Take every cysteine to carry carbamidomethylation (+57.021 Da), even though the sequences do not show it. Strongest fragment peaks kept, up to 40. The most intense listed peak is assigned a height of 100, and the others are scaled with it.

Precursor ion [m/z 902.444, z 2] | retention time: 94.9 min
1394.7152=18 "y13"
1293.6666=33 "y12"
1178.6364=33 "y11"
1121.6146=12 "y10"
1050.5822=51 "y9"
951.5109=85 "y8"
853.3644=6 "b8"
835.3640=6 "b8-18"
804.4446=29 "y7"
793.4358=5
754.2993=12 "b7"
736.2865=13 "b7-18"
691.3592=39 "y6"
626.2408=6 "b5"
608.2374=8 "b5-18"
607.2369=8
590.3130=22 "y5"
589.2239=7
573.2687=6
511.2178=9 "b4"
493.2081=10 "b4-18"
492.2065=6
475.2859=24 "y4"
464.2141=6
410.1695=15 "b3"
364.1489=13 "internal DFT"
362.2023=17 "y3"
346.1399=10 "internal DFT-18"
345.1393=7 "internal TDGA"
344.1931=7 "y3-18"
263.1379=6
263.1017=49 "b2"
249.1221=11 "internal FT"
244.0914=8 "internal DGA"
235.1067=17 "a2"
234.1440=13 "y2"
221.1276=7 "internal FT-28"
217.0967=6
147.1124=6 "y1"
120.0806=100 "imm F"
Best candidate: FDFTDGAVFITDLQSK - 99%
Modifications: none
Molecular formula: C83H122N18O27
Calculated mass: 1802.8727 Da
Intensity explained: 93%

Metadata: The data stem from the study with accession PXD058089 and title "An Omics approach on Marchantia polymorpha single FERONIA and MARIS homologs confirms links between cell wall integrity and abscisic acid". Organism: Marchantia polymorpha. Sample details: run type: fraction series; material: thallus with rhizoids; pooled conditions: Tak-1, Tak-2, Mpfer-1, Mpmri-1; extract: strong cation exchange fractionation; fraction: SCX fraction 6. Digestion of the proteins employed trypsin. These are HCD spectra acquired on Q Exactive Plus.